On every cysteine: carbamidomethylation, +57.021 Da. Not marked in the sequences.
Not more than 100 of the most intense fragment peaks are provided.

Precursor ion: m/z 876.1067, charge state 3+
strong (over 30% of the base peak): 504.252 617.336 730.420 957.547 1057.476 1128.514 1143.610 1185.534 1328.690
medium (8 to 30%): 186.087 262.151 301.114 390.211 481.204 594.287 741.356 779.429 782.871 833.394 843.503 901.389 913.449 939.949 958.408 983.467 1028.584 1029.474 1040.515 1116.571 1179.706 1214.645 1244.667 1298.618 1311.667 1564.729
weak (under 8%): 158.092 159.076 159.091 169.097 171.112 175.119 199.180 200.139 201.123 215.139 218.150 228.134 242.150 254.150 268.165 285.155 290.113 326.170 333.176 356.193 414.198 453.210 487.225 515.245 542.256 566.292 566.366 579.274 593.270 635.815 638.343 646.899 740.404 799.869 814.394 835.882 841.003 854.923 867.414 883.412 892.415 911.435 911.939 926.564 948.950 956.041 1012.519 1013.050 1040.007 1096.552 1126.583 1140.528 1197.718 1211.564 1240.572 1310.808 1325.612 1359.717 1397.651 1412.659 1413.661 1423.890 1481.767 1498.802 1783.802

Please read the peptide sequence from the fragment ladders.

A precursor at m/z 876.1067 with charge 3+ means a neutral mass of 2625.298 Da.

Stepping through the y ions from the C-terminus, beginning from water plus a proton (19.018):
y1 175.119: +156.101 = R
y2 262.151: +87.032 = S
y3 390.211: +128.060 = Q
y4 504.252: +114.041 = N
y5 617.336: +113.084 = L/I
y6 730.420: +113.084 = L/I
y7 843.503: +113.083 = L/I
y8 957.547: +114.044 = N
y9 1028.584: +71.037 = A
y10 1143.610: +115.026 = D
y11 1214.645: +71.035 = A
y12 1328.690: +114.045 = N
y14 1498.802: +170.112 = possibly A + V, or G + L/I (order not shown)
From the last y ion to the intact peptide (MH+): 1127.50 = an unread stretch

b ladder (N-terminus first), start = proton (1.007):
b? 481.204: +480.197 = an unread stretch
b? 594.287: +113.083 = L/I
b? 741.356: +147.069 = F
b? 901.389: +160.033 = C(+57.02)
b? 958.408: +57.019 = G
b? 1057.476: +99.068 = V
b? 1128.514: +71.038 = A
b? 1185.534: +57.020 = G
b? 1298.618: +113.084 = L/I
b? 1412.659: +114.041 = N
b? 1783.802: +371.143 = an unread stretch

So far the sequence reads {480.197}LFCGVAGLNADANLLLNQSR, with masses in place of the unread parts. L = Leu or Ile.

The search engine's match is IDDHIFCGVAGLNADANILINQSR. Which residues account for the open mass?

- IDDH: calculated 480.197, observed 480.197
Whole peptide: calculated 2625.297 Da, measured 2625.298.

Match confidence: 99%
Peak assignments:
y1	175.119
y2	262.151
y3	390.211
y4	504.252
y5	617.336
y6	730.420
y7	843.503
y8	957.547
y9	1028.584
y10	1143.610
y11	1214.645
y12	1328.690
y14	1498.802
b4	481.204
b5	594.287
b6	741.356
b7	901.389
b8	958.408
b9	1057.476
b10	1128.514
b11	1185.534
b11^2	593.270
b12	1298.618
b13	1412.659
b15^2	799.869
b17	1783.802
b18^2	948.950
y1-NH3	158.092
y4-NH3	487.225
y10-NH3	1126.583
y12-NH3	1311.667
y14-NH3	1481.767
b18-H2O^2	939.949
a2	201.123
a4	453.210
a5	566.292
a9	1029.474
int VA	171.112
int NA	186.087
int LN-CO	200.139
int LN	228.134
int AGL	242.150
int GLN	285.155
int NAD	301.114
int INQ	356.193
int LNAD	414.198
b13+i	1413.661